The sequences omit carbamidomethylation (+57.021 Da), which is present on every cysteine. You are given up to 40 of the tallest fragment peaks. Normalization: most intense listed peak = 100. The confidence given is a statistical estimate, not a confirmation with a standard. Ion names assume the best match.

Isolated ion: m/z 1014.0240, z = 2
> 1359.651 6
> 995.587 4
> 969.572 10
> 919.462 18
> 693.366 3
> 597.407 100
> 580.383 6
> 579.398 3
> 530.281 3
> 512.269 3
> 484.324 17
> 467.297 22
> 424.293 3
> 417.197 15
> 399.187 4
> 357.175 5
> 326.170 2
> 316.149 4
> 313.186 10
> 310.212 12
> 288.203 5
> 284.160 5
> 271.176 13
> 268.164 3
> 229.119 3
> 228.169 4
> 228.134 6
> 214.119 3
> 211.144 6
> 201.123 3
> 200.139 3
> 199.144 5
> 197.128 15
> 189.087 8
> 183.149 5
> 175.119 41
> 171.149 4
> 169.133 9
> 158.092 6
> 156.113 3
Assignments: 158.092: y1-NH3+, 171.149: a2+, 175.119: y1+, 199.144: b2+, 313.186: b3+, 326.170: int PID, 357.175: int NLE, 693.366: y5+, 919.462: y7+, 1359.651: y11+
Likeliest peptide: VVNLELPIDDPEKENFR
Certainty: highly likely
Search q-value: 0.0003
Order not shown by the fragments: L4-L6, P7-D10, P11-E12, K13-F16

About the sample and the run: Digested with trypsin. Tandem mass spectra were obtained by HCD.